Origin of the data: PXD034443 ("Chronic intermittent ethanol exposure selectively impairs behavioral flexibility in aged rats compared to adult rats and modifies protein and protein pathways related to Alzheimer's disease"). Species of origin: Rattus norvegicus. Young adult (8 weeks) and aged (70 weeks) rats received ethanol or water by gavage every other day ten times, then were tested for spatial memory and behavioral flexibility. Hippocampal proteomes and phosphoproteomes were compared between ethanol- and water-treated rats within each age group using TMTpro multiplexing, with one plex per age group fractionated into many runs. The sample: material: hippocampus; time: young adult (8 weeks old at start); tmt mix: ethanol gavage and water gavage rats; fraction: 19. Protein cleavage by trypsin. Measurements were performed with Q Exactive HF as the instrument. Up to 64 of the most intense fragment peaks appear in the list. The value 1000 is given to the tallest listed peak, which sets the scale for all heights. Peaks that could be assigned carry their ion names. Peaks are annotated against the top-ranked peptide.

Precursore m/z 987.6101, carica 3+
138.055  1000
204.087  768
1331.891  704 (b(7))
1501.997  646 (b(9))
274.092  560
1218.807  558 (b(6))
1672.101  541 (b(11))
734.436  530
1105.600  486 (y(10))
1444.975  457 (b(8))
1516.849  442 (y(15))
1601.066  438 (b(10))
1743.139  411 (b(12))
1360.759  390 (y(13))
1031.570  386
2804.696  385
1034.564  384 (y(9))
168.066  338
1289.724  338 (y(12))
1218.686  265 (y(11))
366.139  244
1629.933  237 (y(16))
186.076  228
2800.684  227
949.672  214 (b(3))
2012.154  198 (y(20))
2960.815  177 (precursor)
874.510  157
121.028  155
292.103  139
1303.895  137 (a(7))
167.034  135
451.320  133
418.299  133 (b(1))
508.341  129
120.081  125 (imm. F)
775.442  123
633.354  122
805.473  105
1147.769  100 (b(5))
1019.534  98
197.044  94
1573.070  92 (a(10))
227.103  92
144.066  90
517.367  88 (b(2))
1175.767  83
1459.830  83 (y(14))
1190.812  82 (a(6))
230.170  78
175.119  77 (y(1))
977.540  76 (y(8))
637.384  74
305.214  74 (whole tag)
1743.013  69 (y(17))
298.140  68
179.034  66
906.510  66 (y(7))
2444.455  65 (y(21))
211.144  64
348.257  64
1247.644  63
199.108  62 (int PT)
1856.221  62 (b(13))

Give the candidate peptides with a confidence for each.
[TMTpro]-LVK[TMTpro]PTAIIGVAAIAGAFTEQILR
Est. probability: 99%
Could also be: n/a

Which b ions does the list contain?
b1, b2, b3, b5, b6, b7, b8, b9, b10, b11, b12 and b13.